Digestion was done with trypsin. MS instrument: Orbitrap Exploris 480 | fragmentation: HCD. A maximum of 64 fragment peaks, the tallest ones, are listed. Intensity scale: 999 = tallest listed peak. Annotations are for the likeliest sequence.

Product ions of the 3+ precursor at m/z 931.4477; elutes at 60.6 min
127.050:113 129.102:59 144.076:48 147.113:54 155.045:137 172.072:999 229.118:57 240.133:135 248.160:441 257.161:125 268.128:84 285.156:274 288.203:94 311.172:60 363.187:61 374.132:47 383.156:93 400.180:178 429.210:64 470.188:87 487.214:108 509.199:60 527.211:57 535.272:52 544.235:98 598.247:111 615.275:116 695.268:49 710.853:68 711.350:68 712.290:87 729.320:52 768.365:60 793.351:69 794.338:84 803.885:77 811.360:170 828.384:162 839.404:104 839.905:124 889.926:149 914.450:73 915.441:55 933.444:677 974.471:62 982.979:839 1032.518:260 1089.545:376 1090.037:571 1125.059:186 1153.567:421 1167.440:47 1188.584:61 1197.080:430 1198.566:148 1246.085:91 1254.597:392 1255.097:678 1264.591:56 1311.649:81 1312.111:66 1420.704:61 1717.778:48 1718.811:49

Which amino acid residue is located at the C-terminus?
The residue is lysine (K).

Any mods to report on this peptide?
Nope.

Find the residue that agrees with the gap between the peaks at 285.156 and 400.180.
Peak-to-peak difference 115.024; matches aspartate (D), residue mass 115.027.

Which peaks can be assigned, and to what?
ion	m/z
b2+	172.07
y20++	982.98
y26++ isotope	1255.10
y19++	933.44
y2+	248.16
y25++	1197.08
y24++	1153.57
y26++	1254.60
y22++	1089.55
b3+	285.16
y21++	1032.52
y23++	1125.06
b4+	400.18
b9-NH3+	811.36
b9+	828.38
y18++	889.93
b2-NH3+	155.05
a3+	257.16
y17++ isotope	839.91
b7+	615.28
b7-NH3+	598.25
b5+	487.21
y17++	839.40
b6+	544.24
b4-NH3+	383.16
y26-NH3++	1246.09
b8-NH3+	712.29
b5-NH3+	470.19
b3-NH3+	268.13
y16++	803.89
y14++ isotope	711.35
y14++	710.85
y20-NH3++	974.47
y3+	363.19
y14+	1420.70
y15++	768.37
y1-H2O+	129.10
b6-NH3+	527.21
internal LD	229.12
y13+	1264.59
y1+	147.11
b8+	729.32
y5+	535.27
a2+	144.08

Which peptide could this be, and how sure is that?
GNLDSGANVVSTAADRPSANSATTTADTK (prob. 99%)

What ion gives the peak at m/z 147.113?
Peak m/z 147.113 -> y1+: the last residue (K), charge 1+.